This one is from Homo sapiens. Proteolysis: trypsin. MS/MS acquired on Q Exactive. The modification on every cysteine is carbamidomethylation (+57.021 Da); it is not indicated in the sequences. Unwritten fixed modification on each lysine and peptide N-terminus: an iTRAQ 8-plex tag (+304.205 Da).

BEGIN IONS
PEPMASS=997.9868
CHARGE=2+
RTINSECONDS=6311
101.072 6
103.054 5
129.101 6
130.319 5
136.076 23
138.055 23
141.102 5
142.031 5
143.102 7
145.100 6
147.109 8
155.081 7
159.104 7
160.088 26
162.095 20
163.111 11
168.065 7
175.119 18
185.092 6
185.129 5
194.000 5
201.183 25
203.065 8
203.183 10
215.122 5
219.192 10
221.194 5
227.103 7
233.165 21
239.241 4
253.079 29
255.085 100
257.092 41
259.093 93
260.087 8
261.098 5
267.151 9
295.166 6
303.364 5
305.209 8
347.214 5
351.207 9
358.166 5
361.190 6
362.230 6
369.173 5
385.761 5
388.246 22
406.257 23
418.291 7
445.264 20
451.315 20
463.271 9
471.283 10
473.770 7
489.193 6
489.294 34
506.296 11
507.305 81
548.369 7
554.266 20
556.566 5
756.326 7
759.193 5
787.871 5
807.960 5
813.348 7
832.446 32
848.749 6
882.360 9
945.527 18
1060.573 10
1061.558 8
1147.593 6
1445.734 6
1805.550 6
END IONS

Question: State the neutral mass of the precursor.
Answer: The m/z less the proton mass (1.00728), all multiplied by 2, is 1993.959 Da.

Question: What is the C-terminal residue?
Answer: Y = tyrosine.

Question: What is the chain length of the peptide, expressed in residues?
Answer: A total of 15 residues.

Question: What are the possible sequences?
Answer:
1. TTPPMLDSDGSFFLY [firm, 99%]

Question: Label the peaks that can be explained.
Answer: 295.166 [y2]; 406.257 [b1]; 507.305 [b2]; 832.446 [b5]; 945.527 [b6]; 1060.573 [b7]; 1147.593 [b8]; 489.294 [b2-H2O]; 260.087 [int(SDG)]; 554.266 [int(PPMLD)]; 136.076 [imm. Y]; 305.209 [cleaved tag]

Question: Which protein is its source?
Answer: Immunoglobulin heavy constant gamma 2 (IGHG2, P01859), residues 272 to 286 (other genes whose proteins hold it: 1).

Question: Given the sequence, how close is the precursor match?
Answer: m/z (calc) = 997.9898; error = -3.0 ppm.